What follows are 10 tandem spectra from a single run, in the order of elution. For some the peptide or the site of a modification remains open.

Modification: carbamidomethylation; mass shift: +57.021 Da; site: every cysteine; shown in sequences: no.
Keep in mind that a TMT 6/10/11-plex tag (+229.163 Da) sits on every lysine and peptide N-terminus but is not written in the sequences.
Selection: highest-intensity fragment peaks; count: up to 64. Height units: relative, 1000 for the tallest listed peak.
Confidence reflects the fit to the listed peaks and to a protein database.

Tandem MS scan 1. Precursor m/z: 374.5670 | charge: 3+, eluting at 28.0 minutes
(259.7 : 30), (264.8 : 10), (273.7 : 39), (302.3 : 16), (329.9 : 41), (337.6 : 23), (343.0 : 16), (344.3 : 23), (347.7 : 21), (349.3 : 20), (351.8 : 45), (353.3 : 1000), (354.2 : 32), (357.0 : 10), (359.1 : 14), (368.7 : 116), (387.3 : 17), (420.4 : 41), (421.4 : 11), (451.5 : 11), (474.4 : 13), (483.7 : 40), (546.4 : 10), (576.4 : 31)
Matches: unidentified

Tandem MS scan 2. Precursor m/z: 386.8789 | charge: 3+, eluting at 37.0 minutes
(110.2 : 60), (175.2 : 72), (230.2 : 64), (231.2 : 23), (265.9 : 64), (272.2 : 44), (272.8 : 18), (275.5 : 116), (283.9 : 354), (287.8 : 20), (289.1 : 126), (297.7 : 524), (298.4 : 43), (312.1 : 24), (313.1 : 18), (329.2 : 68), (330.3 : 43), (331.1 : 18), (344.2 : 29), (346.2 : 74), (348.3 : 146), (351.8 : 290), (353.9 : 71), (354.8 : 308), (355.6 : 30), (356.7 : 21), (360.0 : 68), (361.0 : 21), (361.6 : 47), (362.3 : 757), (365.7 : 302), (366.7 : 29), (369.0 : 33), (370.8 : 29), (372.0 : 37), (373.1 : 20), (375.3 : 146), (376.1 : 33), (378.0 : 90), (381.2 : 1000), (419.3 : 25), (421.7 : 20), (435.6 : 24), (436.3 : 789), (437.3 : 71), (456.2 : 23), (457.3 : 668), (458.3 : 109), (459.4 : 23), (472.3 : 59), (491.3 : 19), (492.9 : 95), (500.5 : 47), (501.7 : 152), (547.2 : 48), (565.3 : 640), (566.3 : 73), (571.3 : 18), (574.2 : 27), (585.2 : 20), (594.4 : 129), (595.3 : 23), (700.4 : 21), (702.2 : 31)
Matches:
  VQHEFNR, probability 0.95
Calculated monoisotopic mass: 1157.6144 Da
Marked peaks: imm(H) = 110.2, y1 = 175.2, y2 = 289.1, b3^2 = 297.7, b1 = 329.2, y5^2 = 351.8, b4^2 = 362.3, parent-H2O^3 = 381.2, y3 = 436.3, y3+i = 437.3, b2 = 457.3, b2+i = 458.3, b6^2 = 492.9, y4 = 565.3, b3 = 594.4, b3+i = 595.3

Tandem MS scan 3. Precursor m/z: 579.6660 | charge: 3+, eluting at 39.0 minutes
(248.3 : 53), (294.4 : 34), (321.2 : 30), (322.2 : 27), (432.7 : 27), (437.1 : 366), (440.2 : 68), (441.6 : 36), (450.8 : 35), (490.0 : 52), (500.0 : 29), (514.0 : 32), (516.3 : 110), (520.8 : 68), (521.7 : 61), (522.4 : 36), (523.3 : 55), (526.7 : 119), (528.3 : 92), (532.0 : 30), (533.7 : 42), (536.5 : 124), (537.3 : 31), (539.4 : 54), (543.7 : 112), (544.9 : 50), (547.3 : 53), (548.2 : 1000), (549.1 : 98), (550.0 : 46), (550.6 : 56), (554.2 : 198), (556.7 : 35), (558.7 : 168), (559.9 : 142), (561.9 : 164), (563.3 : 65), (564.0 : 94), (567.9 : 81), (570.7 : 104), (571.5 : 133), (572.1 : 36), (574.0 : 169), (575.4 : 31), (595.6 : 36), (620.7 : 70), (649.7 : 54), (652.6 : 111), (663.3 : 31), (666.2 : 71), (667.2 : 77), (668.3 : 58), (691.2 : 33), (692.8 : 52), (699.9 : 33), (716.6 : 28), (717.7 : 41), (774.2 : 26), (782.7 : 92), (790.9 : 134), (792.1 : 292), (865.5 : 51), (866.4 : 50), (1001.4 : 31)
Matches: no reliable match

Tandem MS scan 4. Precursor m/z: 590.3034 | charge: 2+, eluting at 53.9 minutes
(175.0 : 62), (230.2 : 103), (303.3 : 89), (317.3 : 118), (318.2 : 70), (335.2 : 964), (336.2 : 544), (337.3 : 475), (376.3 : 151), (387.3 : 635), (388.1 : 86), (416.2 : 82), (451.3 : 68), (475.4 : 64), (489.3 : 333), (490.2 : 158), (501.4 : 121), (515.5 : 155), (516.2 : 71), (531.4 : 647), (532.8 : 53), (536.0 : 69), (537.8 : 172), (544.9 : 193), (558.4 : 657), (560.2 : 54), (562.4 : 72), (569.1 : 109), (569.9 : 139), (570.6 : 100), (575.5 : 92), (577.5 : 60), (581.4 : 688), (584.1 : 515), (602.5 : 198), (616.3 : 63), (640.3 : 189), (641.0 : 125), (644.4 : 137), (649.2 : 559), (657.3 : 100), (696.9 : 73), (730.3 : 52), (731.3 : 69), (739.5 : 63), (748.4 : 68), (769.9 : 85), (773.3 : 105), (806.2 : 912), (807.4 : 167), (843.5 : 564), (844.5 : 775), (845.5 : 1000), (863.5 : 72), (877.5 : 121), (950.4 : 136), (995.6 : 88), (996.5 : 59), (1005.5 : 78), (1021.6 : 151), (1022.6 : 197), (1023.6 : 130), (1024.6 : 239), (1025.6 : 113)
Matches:
  SVDLSCNR, probability 0.70
Marked peaks: y1 = 175.0, b1 = 317.3, b2 = 416.2, b3 = 531.4, parent-H2O^2 = 581.4, a4 = 616.3, b4 = 644.4, y5 = 649.2, b5 = 731.3, b7 = 1005.5

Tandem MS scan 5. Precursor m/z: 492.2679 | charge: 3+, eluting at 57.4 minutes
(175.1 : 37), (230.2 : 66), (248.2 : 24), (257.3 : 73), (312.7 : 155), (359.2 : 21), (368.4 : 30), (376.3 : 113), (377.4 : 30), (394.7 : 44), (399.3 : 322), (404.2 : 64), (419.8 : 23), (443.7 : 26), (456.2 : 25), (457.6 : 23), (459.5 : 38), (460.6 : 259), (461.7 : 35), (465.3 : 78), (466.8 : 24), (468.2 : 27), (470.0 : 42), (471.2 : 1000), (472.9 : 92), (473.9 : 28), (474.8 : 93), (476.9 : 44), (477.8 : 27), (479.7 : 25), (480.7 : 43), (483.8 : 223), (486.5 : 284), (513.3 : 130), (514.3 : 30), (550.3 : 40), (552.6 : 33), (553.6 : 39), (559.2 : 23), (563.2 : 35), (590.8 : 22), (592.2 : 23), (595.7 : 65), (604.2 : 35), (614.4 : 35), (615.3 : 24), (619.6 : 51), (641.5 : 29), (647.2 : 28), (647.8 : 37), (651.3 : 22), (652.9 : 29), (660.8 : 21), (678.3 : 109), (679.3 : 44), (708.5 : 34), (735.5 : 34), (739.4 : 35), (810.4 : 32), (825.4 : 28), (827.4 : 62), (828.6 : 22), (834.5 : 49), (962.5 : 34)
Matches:
  WM[Oxidation]DGVQHK, probability 0.80
Marked peaks: y1 = 376.3, y1+i = 377.4, y5^2 = 399.3, b6-H2O^2 = 472.9, parent-H2O^3 = 486.5, y2 = 513.3, y2+i = 514.3, b2 = 563.2, y3 = 641.5, b3 = 678.3, b3+i = 679.3, b4 = 735.5, b5 = 834.5, b6 = 962.5

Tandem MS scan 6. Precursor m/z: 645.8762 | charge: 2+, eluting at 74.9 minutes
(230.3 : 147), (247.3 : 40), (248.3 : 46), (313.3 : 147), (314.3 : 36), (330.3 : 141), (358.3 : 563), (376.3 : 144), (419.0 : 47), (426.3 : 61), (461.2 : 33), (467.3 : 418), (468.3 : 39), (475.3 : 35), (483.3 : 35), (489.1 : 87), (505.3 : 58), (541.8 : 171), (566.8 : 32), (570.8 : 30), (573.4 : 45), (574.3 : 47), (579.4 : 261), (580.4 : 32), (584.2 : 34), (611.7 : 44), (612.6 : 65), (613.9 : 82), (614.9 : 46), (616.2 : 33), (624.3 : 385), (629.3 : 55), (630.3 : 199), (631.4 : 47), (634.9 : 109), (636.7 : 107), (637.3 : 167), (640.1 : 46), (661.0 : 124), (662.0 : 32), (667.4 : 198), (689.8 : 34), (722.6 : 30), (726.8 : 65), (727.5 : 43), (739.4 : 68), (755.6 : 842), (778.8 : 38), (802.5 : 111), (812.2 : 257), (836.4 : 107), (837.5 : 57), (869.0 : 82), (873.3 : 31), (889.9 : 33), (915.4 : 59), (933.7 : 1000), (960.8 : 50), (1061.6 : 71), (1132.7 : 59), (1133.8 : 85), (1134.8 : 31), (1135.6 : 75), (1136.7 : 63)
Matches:
  QPPDFTK, probability 0.70
Marked peaks: a1 = 330.3, b1 = 358.3, y1 = 376.3, y6^2 = 467.3, y3 = 624.3, parent-H2O^2 = 636.7, b4 = 667.4, y4 = 739.4, y5 = 836.4, y5+i = 837.5, y6 = 933.7

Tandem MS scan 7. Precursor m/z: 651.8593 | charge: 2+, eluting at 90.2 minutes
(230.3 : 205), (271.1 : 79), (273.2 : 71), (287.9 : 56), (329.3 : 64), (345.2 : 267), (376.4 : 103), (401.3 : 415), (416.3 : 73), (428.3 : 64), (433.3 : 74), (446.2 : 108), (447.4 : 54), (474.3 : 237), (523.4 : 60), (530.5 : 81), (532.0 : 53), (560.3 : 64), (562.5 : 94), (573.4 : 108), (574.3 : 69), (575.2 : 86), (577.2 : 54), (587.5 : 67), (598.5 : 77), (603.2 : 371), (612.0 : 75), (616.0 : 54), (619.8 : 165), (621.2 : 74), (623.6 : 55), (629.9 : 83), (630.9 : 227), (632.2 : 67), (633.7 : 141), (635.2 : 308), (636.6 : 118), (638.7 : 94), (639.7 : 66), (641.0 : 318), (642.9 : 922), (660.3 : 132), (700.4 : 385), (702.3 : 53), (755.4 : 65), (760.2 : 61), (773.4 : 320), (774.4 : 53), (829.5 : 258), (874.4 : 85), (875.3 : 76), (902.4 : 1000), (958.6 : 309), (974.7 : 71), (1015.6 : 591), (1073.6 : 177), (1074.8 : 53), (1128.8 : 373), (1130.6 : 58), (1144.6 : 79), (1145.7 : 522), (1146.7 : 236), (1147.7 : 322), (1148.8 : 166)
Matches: unidentified

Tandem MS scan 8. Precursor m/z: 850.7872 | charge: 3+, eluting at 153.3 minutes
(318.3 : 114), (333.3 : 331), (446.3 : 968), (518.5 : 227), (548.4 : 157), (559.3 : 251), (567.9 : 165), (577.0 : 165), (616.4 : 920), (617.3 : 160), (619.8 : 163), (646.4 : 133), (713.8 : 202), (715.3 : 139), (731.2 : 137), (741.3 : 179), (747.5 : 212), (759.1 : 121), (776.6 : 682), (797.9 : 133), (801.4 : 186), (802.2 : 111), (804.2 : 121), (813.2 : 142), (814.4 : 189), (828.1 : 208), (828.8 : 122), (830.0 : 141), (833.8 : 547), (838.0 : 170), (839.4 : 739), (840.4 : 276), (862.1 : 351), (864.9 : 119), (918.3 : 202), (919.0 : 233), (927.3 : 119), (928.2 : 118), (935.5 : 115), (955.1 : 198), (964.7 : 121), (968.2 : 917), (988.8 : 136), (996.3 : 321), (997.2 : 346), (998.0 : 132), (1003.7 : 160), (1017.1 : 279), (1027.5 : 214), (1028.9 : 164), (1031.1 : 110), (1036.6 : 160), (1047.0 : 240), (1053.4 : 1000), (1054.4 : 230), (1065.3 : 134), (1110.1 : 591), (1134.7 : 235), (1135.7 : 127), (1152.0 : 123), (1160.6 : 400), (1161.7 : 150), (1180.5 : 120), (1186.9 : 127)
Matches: no peptide assigned

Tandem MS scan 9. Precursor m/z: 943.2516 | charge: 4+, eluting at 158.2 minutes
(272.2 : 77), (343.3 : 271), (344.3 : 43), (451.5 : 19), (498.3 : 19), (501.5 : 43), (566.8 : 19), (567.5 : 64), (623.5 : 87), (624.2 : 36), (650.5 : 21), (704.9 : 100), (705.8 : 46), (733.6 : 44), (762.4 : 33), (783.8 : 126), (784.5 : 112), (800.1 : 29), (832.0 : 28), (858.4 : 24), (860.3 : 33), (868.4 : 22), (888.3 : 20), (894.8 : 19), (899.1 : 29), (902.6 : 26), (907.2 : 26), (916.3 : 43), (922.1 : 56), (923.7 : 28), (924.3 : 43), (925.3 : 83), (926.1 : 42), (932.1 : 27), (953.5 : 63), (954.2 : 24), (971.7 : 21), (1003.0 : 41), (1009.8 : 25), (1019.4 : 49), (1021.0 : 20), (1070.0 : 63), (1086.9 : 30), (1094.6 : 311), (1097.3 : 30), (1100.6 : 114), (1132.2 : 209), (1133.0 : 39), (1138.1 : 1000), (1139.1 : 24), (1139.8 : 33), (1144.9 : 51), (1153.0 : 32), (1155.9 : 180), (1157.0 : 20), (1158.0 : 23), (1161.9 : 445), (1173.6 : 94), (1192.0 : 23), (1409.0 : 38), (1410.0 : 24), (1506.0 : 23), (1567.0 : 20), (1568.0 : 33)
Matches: no peptide assigned

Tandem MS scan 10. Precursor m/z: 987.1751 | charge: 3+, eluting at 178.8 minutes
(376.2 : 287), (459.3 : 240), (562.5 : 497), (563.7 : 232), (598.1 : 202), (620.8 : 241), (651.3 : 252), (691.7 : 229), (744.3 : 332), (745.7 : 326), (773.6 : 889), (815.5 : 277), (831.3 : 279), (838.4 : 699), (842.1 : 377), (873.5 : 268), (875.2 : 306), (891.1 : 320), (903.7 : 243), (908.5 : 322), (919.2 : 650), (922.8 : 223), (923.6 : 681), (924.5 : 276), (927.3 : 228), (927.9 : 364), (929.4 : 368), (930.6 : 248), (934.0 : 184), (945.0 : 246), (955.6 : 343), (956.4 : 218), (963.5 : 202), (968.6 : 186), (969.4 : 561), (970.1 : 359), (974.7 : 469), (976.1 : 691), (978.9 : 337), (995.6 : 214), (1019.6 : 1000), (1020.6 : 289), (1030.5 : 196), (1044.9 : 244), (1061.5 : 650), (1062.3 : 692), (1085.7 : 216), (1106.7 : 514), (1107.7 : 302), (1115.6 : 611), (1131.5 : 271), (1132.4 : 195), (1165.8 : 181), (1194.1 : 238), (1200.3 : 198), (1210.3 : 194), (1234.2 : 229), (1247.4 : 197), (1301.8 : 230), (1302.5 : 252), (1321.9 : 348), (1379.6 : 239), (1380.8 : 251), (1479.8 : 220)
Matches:
  DNLTAAGFSPDQVIWNYFEWK, probability 0.99
Calculated monoisotopic mass: 2958.4958 Da
Marked peaks: y1 = 376.2, b2 = 459.3, y2 = 562.5, b5 = 744.3, b13^2 = 773.6, b6 = 815.5, y4 = 838.4, b15^2 = 922.8, y12^2 = 927.9, b8 = 1019.6, b8+i = 1020.6, y14^2 = 1044.9, b17^2 = 1061.5, b9 = 1106.7, b9+i = 1107.7, y6 = 1115.6, y7 = 1301.8

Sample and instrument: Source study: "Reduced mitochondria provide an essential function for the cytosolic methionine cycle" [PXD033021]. The material is from Paratrimastix pyriformis. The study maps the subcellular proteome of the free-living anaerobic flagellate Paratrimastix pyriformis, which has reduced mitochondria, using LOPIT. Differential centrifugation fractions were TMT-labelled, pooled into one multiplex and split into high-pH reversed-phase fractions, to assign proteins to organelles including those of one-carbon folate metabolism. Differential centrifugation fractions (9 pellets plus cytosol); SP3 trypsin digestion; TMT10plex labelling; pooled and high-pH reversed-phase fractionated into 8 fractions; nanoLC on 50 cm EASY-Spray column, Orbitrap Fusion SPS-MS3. The sample: material: cells; tmt channels: differential centrifugation subcellular fractions (LOPIT). The proteins underwent trypsin digestion. The instrument in this experiment was Orbitrap Fusion; ions were fragmented by CID. The fragment scans are low resolution (about ±0.5 m/z).